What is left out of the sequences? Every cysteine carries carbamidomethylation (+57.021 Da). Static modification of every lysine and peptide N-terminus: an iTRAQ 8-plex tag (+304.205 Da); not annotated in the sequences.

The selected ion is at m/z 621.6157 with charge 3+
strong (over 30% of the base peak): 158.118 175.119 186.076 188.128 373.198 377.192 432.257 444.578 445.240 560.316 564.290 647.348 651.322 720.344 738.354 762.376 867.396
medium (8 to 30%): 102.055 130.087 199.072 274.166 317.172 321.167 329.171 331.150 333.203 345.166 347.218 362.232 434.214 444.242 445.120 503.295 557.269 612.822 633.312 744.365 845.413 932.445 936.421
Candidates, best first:
* GSDSSESM[Oxidation]DSGAGSIR, 99%
Calculated mass: 1861.8267 Da
Mass error: -0.7 ppm
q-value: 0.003
Residues the ladder does not order: S2-D3, S7-M8, G13-I15
Assigned peaks: 175.12 y1, 432.26 y4, 503.30 y5, 560.32 y6, 647.35 y7, 762.38 y8, 362.23 b1, 564.29 b3, 651.32 b4, 738.35 b5, 867.40 b6, 744.37 y8-18, 845.41 y9-64, 932.45 y10-64, 633.31 b4-18, 720.34 b5-18, 936.42 b7-18, 102.06 Imm-E

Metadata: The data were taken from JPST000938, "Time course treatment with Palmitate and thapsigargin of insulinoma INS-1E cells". The sample is from Rattus rattus. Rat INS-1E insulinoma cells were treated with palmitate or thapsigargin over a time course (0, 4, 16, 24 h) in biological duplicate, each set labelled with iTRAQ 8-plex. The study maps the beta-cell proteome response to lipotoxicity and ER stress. Experimental condition: material: INS-1E insulinoma cells; strain: INS-1E. Digest: trypsin. Fragmentation: HCD; instrument: LTQ Orbitrap Velos.